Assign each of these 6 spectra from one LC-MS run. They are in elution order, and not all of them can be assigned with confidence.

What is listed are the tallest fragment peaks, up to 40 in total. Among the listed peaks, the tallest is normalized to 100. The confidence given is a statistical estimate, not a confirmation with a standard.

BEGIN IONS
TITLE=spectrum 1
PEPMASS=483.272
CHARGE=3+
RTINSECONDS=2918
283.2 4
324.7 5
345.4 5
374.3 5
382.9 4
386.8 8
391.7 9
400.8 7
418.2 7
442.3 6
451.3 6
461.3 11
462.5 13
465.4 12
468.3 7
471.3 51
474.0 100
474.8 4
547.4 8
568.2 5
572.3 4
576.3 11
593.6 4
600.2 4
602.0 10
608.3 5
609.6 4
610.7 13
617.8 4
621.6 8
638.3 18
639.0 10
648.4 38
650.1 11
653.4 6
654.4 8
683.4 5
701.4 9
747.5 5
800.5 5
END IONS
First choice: VKVN(deam)GTTVTELGTK [probable, 95%]
PTMs: deamidation on N4; Molecular formula: C62H110N16O23; Residues the ladder does not order: V1-N4, G5-T7, E10-K14
Ion assignments:
547.4 → y5
648.4 → y6
324.7 → y6++
747.5 → y7
374.3 → y7++
442.3 → b4
701.4 → b7
800.5 → b8
400.8 → b8++
451.3 → b9++
602.0 → y12-H2O++
391.7 → b8-H2O++

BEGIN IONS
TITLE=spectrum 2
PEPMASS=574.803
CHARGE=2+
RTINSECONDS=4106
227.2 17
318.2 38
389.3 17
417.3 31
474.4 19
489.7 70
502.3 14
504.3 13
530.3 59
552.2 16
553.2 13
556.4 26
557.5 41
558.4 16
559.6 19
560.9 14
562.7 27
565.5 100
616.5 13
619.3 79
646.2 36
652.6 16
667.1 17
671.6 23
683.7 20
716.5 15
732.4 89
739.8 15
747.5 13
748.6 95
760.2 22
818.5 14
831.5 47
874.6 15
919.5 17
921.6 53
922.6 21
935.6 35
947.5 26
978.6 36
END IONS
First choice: AVFVLDAD(cam)NK [possible, 60%]; or AVFVLDADNK(cam) [unlikely, 10%]
The fragments leave the site open.
Ion assignments, assuming the first:
504.3 → y4
619.3 → y5
732.4 → y6
831.5 → y7
978.6 → y8
489.7 → y8++
318.2 → b3
417.3 → b4
716.5 → b7
389.3 → a4
502.3 → a5
530.3 → b5 or y9-H2O++
565.5 → p-H2O++

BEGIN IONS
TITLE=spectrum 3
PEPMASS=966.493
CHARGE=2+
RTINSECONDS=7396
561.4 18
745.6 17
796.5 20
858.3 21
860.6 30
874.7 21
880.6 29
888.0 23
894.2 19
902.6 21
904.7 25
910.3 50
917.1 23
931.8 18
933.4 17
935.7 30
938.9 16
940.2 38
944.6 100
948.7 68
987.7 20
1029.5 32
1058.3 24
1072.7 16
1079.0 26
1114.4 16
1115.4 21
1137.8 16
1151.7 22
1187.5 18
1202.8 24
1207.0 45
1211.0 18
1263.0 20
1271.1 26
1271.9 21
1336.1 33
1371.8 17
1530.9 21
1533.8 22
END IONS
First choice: (cam)-VEISDESQIEALLTAEK [unlikely, 30%]; or (cam)-VEISDESQLEALLTAEK [unlikely, 30%]; or VE(cam)ISDESQIEALLTAEK [unlikely, 5%]
Ion assignments, assuming the first:
561.4 → y5
745.6 → y7
874.7 → y8
987.7 → y9
1202.8 → y11
1533.8 → y14
1058.3 → b9
1187.5 → b10
1371.8 → b12

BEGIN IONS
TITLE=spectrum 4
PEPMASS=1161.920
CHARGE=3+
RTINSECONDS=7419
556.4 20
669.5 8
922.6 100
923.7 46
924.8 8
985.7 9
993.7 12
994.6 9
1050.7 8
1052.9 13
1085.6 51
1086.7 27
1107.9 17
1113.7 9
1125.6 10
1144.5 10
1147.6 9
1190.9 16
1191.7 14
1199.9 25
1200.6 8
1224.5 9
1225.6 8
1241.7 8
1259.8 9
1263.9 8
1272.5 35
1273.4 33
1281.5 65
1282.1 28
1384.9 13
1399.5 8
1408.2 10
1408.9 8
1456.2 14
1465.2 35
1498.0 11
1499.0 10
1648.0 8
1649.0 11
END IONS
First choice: MFSPSPAHFGAEPNSNTN(deam)VIDLAYPGVLPVVNK [unlikely, 30%]; or MFSPSPAHFGAEPNSN(deam)TNVIDLAYPGVLPVVNK [unlikely, 25%]; or MFSPSPAHFGAEPN(deam)SNTNVIDLAYPGVLPVVNK [unlikely, 25%]; or MFSPSPAHFGAEPNSNTNVIDLAYPGVLPVVNK selected as M+1 [unlikely, 5%]
Ion assignments, assuming the first:
556.4 → y5
669.5 → y6
922.6 → y9
1085.6 → y10
1384.9 → y13
1498.0 → y14
1259.8 → b12
1050.7 → b20++
1107.9 → b21++
1281.5 → b24++
1408.2 → b27++
1241.7 → b12-H2O or y24++
923.7 → y9 isotope
1086.7 → y10 isotope
1499.0 → y14 isotope

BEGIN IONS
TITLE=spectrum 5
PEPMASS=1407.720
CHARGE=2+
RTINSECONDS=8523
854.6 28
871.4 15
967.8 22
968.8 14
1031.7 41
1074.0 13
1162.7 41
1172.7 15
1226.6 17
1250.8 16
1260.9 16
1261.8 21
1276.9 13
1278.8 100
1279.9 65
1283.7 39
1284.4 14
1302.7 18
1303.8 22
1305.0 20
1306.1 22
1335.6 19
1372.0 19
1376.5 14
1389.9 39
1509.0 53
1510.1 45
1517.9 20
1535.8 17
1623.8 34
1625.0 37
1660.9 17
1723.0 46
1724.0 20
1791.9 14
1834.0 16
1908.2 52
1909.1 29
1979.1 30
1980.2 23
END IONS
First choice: SGGINNEYAGQVDVMPTILHLAGIDTK selected as M+1 [probable, 90%]
PTMs: none; Molecular formula: C122H197N33O41S; Residues the ladder does not order: S1-Y8, G10-Q11, V14-M15, P16-I18, H20-D25, T26-K27
Ion assignments:
854.6 → y8
967.8 → y9
1278.8 → y12
1509.0 → y14
1623.8 → y15
1723.0 → y16
1908.2 → y18
1979.1 → y19
1535.8 → b15
1283.7 → b25++
1261.8 → y12-NH3
1834.0 → y17-NH3
1172.7 → b12-H2O
1162.7 → a12
968.8 → y9 isotope
1279.9 → y12 isotope
1510.1 → y14 isotope
1625.0 → y15 isotope
1724.0 → y16 isotope
1909.1 → y18 isotope
1980.2 → y19 isotope

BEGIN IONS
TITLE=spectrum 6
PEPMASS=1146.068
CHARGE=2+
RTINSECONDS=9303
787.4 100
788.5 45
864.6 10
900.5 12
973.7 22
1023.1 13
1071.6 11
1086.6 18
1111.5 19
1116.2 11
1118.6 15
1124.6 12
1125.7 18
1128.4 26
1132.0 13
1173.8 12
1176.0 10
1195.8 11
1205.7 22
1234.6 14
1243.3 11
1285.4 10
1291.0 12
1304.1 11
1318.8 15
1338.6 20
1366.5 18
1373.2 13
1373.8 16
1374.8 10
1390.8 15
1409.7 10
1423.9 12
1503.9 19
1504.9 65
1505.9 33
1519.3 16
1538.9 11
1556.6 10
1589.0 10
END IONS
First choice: (+26)-IYNEIANEISSMIPVEWEK [unlikely, 30%]; or (+26)-LYNEIANEISSMIPVEWEK [unlikely, 10%]
Mass alone cannot separate the I and L versions.
Ion assignments, assuming the first:
787.4 → y6
900.5 → y7
1118.6 → y9
1205.7 → y10
1318.8 → y11
973.7 → b8
1086.6 → b9
1173.8 → b10
1504.9 → b13
1373.8 → b12-H2O
788.5 → y6 isotope
1374.8 → b12-H2O isotope
1505.9 → b13 isotope

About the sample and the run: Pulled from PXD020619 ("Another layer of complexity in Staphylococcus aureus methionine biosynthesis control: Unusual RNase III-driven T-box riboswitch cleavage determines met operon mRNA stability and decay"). Sampled organism(s): Staphylococcus aureus subsp. aureus str. Newman. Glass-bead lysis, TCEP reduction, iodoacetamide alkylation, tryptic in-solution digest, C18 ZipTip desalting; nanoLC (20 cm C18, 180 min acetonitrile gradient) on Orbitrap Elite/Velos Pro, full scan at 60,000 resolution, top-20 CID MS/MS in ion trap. Recorded for this sample: strain: Newman; material: cells; medium: chemically defined medium without methionine; treatment: methionine addition after methionine deprivation; dose: 10 mM methionine; time: 240 min after methionine addition; method: Orbitrap Elite, label-free. The peptides result from digestion with trypsin. Fragmentation technique: CID. Expect fragment mass errors of up to 0.5 m/z.